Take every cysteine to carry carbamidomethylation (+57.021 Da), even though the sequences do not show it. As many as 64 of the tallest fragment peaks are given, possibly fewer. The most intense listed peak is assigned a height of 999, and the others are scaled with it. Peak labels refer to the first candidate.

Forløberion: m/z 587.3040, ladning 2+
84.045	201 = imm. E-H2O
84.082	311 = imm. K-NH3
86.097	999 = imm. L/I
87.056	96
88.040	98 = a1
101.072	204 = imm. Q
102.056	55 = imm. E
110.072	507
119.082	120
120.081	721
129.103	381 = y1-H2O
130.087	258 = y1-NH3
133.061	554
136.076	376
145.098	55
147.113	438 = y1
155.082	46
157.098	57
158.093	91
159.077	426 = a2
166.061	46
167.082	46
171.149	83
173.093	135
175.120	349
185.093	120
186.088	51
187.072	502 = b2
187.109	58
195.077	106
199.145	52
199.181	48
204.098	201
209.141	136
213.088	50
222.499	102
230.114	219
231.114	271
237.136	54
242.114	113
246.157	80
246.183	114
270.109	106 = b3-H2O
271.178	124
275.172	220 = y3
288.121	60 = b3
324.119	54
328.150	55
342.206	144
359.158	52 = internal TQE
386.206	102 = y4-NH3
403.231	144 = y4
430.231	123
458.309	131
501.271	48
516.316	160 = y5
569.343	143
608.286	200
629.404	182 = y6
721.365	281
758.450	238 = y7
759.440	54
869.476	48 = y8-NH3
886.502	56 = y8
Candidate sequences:
1. DATQELIQGAK - 90%
Precursor mass error: -8.7 ppm
Intensity explained: 45%
Bonds covered: 8 of 10
Protein match: Uncharacterized protein (SMACR_00154, A0A8S8ZMS7)
Location: 448-458
Measured neutral mass: 1172.593 Da
Order not fixed by the main ion series: D1-A2, G9-A10

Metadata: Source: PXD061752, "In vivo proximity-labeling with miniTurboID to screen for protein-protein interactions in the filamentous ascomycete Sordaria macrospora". The sample material stems from Sordaria macrospora. The digest was prepared with trypsin. MS instrument: Q Exactive HF. Processing: isotope clusters collapsed and converted to charge 1; other peaks left as measured.